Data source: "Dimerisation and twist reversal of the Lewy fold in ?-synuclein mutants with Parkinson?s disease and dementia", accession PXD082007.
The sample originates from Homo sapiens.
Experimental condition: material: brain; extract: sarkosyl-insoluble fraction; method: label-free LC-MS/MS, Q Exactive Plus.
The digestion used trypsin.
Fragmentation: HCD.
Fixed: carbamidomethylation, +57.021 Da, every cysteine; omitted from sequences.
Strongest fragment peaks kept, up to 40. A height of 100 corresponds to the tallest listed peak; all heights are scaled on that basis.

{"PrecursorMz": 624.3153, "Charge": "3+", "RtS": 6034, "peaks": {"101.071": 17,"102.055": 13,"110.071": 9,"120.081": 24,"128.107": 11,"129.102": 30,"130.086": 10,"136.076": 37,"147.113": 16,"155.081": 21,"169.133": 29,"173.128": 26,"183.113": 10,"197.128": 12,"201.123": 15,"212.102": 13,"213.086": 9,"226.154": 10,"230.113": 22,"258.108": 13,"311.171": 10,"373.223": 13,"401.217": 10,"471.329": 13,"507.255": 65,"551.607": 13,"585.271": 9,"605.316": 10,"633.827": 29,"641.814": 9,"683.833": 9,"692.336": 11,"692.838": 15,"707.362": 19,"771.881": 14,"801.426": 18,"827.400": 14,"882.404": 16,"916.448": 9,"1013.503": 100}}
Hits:
1. VTQEFGPVPDTARYYK [secure]
Chemical formula: C86H127N21O26
Monoisotopic mass: 1869.9261 Da
Error: -1.1 ppm
Intensity explained: 81%
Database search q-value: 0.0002
From protein: Aconitate hydratase, mitochondrial (ACO2, Q99798)
Position in protein: 636-651
Taxon: Homo sapiens
Observed mass: 1869.924 Da
Residues the ladder does not order: V1-T2, P7-V8, T11-Y15
Fragment matches: 101.071 imm(Q); 102.055 imm(E); 120.081 imm(F); 129.102 y1-H2O; 130.086 y1-NH3; 136.076 imm(Y); 147.113 y1; 155.081 internal-GP; 169.133 internal-PV-CO; 173.128 a2; 183.113 b2-H2O; 197.128 internal-PV; 201.123 b2; 212.102 internal-TQ-H2O; 213.086 internal-PD; 230.113 internal-TQ; 258.108 internal-QE; 311.171 b3-H2O; 401.217 y6++; 507.255 y8++; 605.316 y10++; 633.827 y11++; 707.362 y12++; 771.881 y13++; 801.426 y6; 827.400 y14-NH3++; 916.448 y7; 1013.503 y8